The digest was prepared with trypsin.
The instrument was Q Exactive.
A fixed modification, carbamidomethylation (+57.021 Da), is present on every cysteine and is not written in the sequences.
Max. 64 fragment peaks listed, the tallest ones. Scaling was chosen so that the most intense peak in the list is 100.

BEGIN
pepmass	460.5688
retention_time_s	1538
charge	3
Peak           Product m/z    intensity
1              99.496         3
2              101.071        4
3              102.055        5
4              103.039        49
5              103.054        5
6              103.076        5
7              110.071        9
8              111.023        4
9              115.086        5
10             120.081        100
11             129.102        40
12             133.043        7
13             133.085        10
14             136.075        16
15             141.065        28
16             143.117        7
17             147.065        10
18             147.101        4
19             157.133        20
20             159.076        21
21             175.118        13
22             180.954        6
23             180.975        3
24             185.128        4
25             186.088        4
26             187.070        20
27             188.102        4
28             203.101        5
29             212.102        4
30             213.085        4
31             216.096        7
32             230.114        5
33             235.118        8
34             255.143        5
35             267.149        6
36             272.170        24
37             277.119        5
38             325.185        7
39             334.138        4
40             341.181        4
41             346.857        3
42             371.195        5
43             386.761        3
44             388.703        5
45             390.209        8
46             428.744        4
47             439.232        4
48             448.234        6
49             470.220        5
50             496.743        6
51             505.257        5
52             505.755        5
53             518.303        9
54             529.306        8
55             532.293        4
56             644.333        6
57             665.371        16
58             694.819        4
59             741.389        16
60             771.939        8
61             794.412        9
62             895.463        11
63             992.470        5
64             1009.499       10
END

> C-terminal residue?
R, arginine.

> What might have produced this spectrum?
ADAINTEFKNTR
Conf.: confident
Lower-ranked matches: nothing close

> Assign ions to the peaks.
- 102.055: immonium E
- 120.081: immonium F
- 159.076: a2
- 175.118: y1
- 187.070: b2
- 230.114: a3
- 371.195: b4
- 388.703: y6-18^2+
- 390.209: y3
- 439.232: y7-18^2+
- 448.234: y7^2+
- 496.743: y8-17^2+
- 505.257: y8^2+
- 505.755: y8^2+ M+1
- 518.303: y4
- 665.371: y5
- 794.412: y6
- 895.463: y7
- 992.470: y8-17
- 1009.499: y8

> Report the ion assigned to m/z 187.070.
m/z 187.070 is b2: the first 2 residues (AD), charge 1+.

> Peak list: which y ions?
y1, y3, y4, y5, y6, y7 and y8.

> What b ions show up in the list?
b2 and b4.